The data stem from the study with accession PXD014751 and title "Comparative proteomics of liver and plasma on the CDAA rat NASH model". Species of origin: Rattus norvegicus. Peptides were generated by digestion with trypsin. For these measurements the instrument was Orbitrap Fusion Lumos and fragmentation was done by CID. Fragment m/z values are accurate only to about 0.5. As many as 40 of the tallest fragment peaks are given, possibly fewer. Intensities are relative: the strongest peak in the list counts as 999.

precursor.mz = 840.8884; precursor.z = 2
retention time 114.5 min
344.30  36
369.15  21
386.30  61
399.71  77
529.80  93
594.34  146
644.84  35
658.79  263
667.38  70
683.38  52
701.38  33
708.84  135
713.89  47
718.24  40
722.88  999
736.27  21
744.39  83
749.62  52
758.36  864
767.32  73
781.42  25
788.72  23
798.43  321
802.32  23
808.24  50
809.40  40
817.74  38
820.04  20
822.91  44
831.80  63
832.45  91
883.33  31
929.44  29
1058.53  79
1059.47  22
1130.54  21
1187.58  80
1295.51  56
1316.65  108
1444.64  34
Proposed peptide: (+229.16)-RPAEDMEEEQAF
Assignment confidence: 99%
Modified residues: a TMT 6/10/11-plex tag on the N-terminus; Chemical formula: C68[13C]4H110N17[15N]O26S; Theoretical neutral mass: 1679.7664 Da; Precursor mass error: -2.5 ppm; Bonds covered: 9 of 11; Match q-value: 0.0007; Neutral mass: 1679.762 Da
Explained peaks: 386.30 = b1 | 529.80 = b7++ | 594.34 = b8++ | 658.79 = b9++ | 683.38 = b4 | 722.88 = b10++ | 758.36 = b11++ | 781.42 = b5-NH3 | 798.43 = b5 | 831.80 = parent-H2O++ | 883.33 = y7 | 929.44 = b6 | 1058.53 = b7 | 1059.47 = b7 isotope | 1187.58 = b8 | 1295.51 = y11 | 1316.65 = b9 | 1444.64 = b10